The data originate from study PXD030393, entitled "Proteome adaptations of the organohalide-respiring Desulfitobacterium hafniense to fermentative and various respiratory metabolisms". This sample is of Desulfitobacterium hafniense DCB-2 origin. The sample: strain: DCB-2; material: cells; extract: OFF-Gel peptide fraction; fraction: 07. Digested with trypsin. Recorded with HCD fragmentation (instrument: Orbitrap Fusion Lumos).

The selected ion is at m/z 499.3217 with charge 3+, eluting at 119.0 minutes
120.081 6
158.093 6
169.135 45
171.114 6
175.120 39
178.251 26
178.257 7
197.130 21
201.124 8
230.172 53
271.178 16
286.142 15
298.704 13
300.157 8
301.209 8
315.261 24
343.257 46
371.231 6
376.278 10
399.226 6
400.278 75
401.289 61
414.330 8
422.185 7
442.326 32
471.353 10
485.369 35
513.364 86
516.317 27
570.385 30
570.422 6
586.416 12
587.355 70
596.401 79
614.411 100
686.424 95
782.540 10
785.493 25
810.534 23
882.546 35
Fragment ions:
y1-NH3: 158.093
int(PV-CO): 169.135
int(GI): 171.114
y1: 175.120
int(PV): 197.130
tag ion: 230.172
y2-NH3: 271.178
int(VAD): 286.142
int(ADI): 300.157
a1: 315.261
b1: 343.257
int(VADI): 399.226
b2: 400.278
y3: 401.289
a3: 485.369
b3: 513.364
y4: 516.317
a4: 586.416
y5: 587.355
b4-H2O: 596.401
b4: 614.411
y6: 686.424
a6: 782.540
y7: 785.493
b6: 810.534
y8: 882.546
Sequence: [TMT6plex]-LGITPVVADILR
Posterior probability: 0.99
Chemical formula: C66[13C]4H123N16[15N]O18
Monoisotopic mass: 1494.9337 Da
Explained intensity: 85%
Residues whose order the peaks leave open: none